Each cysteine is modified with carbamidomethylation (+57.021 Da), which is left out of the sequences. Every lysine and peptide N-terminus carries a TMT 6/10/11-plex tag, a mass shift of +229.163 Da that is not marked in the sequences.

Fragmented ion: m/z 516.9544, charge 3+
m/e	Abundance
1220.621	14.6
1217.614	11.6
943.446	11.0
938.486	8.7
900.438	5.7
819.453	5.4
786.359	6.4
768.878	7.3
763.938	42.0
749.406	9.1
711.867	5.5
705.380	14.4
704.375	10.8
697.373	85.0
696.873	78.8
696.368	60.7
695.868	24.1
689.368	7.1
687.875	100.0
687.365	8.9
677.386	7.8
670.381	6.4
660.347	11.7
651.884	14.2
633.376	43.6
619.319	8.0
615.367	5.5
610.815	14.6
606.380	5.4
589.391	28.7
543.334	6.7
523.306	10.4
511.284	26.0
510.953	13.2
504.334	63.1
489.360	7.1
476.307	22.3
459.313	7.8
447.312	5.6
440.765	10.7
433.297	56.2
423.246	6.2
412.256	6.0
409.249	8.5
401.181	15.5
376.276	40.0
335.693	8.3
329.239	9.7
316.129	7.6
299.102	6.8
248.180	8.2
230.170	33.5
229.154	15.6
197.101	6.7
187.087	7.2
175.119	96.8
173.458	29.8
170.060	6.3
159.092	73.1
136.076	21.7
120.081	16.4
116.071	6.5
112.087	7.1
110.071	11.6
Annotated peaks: y1 +R (175.119) | y10 (1220.621) | y10 2+ (610.815) | b1 +V (329.239) | b2 +F (476.307) | b3 +I (589.391) | b5 2+ +PH (412.256) | b6 2+ +G (440.765) | b10 2+ (687.875) | y8-NH3 (943.446) | prec-H2O 3+ (510.953) | prec-NH3 3+ (511.284) | H immonium (110.071) | R-NH3 immonium (112.087) | F immonium (120.081) | cleaved tag (230.170)
ID: VFIPHGLIMDR with a sodium ion in place of a proton (+21.982 Da); the site is not settled (probable, 90%)
Source protein: Hypoxanthine-guanine phosphoribosyltransferase (HPRT1, P00492)

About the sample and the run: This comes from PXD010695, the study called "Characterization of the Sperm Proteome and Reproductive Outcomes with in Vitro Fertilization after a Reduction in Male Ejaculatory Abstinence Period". The sample was sourced from Homo sapiens. Enzymatic digestion was performed using trypsin. Instrument: Orbitrap Fusion; fragmentation: HCD.